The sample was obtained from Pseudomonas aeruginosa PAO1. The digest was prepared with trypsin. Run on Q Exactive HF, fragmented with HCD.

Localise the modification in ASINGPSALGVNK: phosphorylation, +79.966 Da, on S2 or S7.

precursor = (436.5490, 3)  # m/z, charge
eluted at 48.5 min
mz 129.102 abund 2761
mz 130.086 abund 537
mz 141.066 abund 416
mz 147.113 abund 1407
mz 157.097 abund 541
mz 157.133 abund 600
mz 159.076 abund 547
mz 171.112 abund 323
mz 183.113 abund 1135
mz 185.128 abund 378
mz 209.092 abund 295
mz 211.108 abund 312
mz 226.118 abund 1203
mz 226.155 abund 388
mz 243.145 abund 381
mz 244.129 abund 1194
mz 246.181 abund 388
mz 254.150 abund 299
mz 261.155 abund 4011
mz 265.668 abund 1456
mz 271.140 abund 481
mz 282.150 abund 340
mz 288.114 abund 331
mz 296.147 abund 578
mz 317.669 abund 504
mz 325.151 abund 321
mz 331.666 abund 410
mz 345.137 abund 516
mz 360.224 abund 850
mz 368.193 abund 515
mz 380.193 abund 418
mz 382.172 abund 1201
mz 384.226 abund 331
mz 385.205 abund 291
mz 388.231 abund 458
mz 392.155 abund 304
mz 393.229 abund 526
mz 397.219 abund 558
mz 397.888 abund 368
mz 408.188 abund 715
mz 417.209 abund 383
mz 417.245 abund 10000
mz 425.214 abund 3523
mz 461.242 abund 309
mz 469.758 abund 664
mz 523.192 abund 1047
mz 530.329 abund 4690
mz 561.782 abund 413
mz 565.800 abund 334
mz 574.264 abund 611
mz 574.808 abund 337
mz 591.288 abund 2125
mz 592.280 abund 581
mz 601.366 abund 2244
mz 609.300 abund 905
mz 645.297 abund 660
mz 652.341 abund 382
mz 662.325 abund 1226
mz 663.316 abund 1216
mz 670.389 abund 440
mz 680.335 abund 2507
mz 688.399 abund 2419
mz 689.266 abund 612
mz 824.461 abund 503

Compatible with y8^2 at 393.229, b5 at 523.192 and y7 at 688.399: S2. Not compatible: S7. The modification lies on S2, hence AS[+79.9663]INGPSALGVNK.

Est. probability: 99%
What each peak is: {"129.102": "y1-H2O", "130.086": "y1-NH3", "141.066": "b2-H3PO4", "147.113": "y1", "157.097": "int GV", "157.133": "int AL-CO", "159.076": "int SA", "171.112": "int LG", "185.128": "int AL", "243.145": "y2-H2O", "244.129": "y2-NH3", "254.150": "b3-H3PO4", "261.155": "y2", "265.668": "y5^2", "271.140": "int GVN", "360.224": "y3", "368.193": "b4-H3PO4", "384.226": "y8-H2O^2", "393.229": "y8^2", "417.245": "y4", "425.214": "b5-H3PO4", "469.758": "y10-H2O^2", "523.192": "b5", "530.329": "y5", "601.366": "y6", "609.300": "b7-H3PO4", "670.389": "y7-H2O", "680.335": "b8-H3PO4", "688.399": "y7", "689.266": "b7-H2O", "824.461": "y9-H2O"}